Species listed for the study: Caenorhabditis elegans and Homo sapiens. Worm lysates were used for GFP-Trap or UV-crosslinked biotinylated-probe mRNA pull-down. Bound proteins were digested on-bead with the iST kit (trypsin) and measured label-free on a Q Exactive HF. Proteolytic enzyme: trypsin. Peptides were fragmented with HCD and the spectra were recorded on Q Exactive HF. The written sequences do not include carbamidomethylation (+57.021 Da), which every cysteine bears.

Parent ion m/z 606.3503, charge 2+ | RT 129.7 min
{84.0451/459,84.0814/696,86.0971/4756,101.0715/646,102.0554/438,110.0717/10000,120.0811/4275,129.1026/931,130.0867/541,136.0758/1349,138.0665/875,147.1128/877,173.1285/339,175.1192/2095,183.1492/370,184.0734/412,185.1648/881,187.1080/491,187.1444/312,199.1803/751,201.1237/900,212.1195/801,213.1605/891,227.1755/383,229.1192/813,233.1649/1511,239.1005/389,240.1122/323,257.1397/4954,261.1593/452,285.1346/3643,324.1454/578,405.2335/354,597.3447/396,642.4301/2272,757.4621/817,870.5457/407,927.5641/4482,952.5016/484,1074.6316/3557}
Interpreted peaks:
y1: 175.1192
y5: 642.4301
y6: 757.4621
y7: 870.5457
y8: 927.5641
y9: 1074.6316
b2: 285.1346
b3-H2O: 324.1454
a2: 257.1397
prec-H2O++: 597.3447
int. LL-CO: 199.1803
int. ID-CO: 201.1237
int. LL: 227.1755
int. ID: 229.1192
Q-NH3 immonium: 84.0451
L/I immonium: 86.0971
Q immonium: 101.0715
H immonium: 110.0717
F immonium: 120.0811
Interpretation: HFGIDQLLLR [99%]
Modifications: none; Formula: C56H90N16O14; Theoretical neutral mass: 1210.6822 Da; Error: +3.1 ppm; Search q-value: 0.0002; From protein: Phospholipid-transporting ATPase tat-1 (tat-1, Q9U280); Neutral mass: 1210.686 Da; Order not fixed by the main ion series: Q6-L9